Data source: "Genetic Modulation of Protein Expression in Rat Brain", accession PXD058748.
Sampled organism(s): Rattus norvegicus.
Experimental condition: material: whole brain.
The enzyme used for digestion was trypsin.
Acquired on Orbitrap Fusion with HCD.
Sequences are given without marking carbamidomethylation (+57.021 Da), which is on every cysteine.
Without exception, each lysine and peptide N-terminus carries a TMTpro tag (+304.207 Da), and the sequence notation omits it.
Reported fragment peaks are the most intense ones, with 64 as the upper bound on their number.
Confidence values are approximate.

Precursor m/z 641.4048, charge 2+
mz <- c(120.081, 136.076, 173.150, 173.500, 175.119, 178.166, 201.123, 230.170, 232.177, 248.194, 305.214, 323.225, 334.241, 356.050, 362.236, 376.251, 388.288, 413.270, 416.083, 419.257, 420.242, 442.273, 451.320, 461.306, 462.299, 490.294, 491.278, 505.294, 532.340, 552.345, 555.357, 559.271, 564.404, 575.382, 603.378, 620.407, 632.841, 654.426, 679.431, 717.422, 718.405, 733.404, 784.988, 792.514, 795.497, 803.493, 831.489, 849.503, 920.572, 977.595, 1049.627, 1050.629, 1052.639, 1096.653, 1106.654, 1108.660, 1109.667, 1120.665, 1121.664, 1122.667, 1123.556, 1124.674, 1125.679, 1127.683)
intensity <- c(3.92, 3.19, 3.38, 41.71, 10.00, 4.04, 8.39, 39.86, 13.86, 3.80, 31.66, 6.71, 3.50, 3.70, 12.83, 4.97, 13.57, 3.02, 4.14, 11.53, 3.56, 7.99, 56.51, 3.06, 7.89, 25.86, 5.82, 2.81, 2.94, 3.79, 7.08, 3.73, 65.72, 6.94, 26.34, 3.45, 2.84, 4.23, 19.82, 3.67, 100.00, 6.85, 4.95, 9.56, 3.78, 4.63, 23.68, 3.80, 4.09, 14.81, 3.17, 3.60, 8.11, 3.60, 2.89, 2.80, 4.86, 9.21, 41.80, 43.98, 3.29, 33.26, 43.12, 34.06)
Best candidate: GGALDIK
Reliability: 0.95
Modifications: only the fixed ones; Calculated monoisotopic mass: 1280.7949 Da; Error: +0.1 ppm; Matched intensity: 45%; Backbone bonds with an ion: 6 of 6; Residues whose order the peaks leave open: none
Annotated peaks: 305.214 [intact tag] | 334.241 [a1] | 362.236 [b1] | 419.257 [b2] | 451.320 [y1] | 462.299 [a3] | 490.294 [b3] | 564.404 [y2] | 575.382 [a4] | 603.378 [b4] | 679.431 [y3] | 718.405 [b5] | 792.514 [y4] | 803.493 [a6] | 831.489 [b6] | 920.572 [y6]